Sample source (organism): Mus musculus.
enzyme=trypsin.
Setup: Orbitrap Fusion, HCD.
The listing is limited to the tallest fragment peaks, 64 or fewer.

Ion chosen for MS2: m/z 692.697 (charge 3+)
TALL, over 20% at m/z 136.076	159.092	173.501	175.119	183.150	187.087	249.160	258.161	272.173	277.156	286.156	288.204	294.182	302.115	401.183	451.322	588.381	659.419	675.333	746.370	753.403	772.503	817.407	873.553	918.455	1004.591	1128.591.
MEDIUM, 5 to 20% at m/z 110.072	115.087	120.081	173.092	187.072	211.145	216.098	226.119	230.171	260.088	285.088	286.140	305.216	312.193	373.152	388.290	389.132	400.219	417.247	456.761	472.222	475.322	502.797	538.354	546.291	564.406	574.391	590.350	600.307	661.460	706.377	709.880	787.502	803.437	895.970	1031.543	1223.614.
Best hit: VWDAVSGDELMTLAHK[+304.2071], probability 99%
Modifications: a TMTpro tag on K16
Monoisotopic mass: 2075.0682 Da
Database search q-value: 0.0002
Organism: Mus musculus
Precursor neutral mass: 2075.069 Da
Marked peaks: 110.072: imm H, 159.092: imm W, 258.161: a2, 260.088: internal SGD, 286.140: internal DAV, 286.156: b2, 305.216: whole tag, 373.152: internal WDA, 389.132: internal SGDE, 401.183: b3, 451.322: y1, 472.222: b4, 502.797: y6^2+, 588.381: y2, 659.419: y3, 753.403: y11^2+, 772.503: y4, 873.553: y5, 895.970: y14^2+, 1004.591: y6